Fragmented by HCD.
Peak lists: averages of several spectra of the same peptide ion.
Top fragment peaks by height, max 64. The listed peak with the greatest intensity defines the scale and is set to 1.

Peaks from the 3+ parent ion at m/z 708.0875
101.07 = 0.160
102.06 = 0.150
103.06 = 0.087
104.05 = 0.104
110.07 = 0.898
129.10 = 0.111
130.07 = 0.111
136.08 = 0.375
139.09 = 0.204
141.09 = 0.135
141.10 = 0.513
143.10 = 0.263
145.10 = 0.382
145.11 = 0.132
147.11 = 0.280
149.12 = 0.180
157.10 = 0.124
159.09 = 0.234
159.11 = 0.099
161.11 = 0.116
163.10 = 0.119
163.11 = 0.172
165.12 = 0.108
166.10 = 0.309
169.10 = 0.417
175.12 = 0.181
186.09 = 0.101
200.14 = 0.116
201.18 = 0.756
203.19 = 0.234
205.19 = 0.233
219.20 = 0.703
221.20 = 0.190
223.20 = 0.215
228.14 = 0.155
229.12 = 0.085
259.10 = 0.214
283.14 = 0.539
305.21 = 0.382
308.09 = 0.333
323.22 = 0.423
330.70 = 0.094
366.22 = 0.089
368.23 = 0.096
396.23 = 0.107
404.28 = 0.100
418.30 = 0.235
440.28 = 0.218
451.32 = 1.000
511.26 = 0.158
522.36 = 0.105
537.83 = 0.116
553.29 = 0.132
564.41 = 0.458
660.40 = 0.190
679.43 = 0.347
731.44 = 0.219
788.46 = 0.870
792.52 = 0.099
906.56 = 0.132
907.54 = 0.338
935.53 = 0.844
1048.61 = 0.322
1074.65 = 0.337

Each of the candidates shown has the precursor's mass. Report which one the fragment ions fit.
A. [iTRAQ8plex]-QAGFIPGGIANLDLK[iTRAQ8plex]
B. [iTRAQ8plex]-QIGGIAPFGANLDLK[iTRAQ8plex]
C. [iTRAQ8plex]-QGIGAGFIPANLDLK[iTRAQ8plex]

C fits best. Series b and y, matched ions: 5 for A, 6 for B and 12 for C.

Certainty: secure
Ion assignments: imm Q 101.07 | GAG internal 186.09 | GIG internal 228.14 | PAN internal 283.14 | tag ion 305.21 | IPAN internal 396.23 | y1 451.32 | PANLD internal 511.26 | y7^2 537.83 | y2 564.41 | b4 660.40 | y3 679.43 | b5 731.44 | b6 788.46 | y4 792.52 | y5 906.56 | a7 907.54 | b7 935.53 | b8 1048.61 | y7 1074.65